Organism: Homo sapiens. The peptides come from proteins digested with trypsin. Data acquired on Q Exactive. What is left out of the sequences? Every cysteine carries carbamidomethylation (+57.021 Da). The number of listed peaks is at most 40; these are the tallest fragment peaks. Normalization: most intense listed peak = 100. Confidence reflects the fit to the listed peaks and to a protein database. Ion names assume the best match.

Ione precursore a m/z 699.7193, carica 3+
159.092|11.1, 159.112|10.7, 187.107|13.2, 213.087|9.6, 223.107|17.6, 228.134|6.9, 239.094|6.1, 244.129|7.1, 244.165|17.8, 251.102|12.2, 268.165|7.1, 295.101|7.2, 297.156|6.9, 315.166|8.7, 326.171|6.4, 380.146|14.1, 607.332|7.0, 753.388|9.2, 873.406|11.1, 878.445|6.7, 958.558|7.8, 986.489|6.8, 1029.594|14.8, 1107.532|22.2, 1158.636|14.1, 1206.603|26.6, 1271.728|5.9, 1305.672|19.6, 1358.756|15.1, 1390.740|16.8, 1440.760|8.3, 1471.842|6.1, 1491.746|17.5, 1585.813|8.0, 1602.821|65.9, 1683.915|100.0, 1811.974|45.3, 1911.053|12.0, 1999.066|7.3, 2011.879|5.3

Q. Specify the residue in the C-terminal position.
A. Lysine, written K.

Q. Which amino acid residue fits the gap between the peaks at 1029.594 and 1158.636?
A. The spacing of 129.042 matches glutamate (E), whose residue mass is 129.043.

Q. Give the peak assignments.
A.
- a(2)+, 159.112
- b(2)+, 187.107
- PD internal, 213.087
- VGA internal, 228.134
- SVG internal, 244.129
- y(2)+, 244.165
- b(3)-H2O+, 268.165
- SVGA internal, 315.166
- PDL internal, 326.171
- y(9)+, 958.558
- y(10)+, 1029.594
- y(11)+, 1158.636
- y(12)+, 1271.728
- y(13)+, 1358.756
- y(14)+, 1471.842
- y(16)+, 1683.915
- y(18)+, 1811.974
- y(19)+, 1911.053

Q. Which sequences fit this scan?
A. VSVGAPDLSLEASEGSIKLPK, 99%

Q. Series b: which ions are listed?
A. b2.